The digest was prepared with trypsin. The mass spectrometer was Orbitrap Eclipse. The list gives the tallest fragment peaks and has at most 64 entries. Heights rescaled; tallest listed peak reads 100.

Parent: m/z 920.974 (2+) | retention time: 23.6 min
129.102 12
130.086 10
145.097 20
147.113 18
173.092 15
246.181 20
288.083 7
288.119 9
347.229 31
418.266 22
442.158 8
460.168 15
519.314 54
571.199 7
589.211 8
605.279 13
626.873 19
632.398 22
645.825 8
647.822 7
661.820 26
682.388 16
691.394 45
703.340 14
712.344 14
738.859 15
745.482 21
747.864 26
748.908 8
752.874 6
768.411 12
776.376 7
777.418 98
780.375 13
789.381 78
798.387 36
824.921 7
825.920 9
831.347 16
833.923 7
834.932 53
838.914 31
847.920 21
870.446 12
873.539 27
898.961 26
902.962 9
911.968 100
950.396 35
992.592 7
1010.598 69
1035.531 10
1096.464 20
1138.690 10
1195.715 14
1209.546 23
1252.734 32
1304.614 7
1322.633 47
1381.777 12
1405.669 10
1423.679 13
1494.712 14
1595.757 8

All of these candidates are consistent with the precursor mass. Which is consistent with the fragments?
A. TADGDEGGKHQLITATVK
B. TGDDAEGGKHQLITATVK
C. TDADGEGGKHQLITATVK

Choice A, TADGDEGGKHQLITATVK. Matched b and y ions: 36 for A, 31 for B and 33 for C.

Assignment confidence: 0.99
Identified fragments:
147.113	y1
246.181	y2
347.229	y3
418.266	y4
519.314	y5
632.398	y6
745.482	y7
873.539	y8
1010.598	y9
1138.690	y10
1195.715	y11
1252.734	y12
626.873	y12²⁺
1381.777	y13
691.394	y13²⁺
748.908	y14²⁺
777.418	y15²⁺
834.932	y16²⁺
870.446	y17²⁺
173.092	b2
288.119	b3
460.168	b5
589.211	b6
831.347	b9
1096.464	b11
1209.546	b12
605.279	b12²⁺
1322.633	b13
661.820	b13²⁺
1423.679	b14
712.344	b14²⁺
1494.712	b15
747.864	b15²⁺
1595.757	b16
798.387	b16²⁺
847.920	b17²⁺
129.102	y1-H2O
130.086	y1-NH3
992.592	y9-H2O
682.388	y13-H2O²⁺
768.411	y15-H2O²⁺
825.920	y16-H2O²⁺
442.158	b5-H2O
571.199	b6-H2O
950.396	b10-H2O
1304.614	b13-H2O
1405.669	b14-H2O
703.340	b14-H2O²⁺
738.859	b15-H2O²⁺
789.381	b16-H2O²⁺
838.914	b17-H2O²⁺
145.097	a2
911.968	p-H2O²⁺
288.083	int(DGD)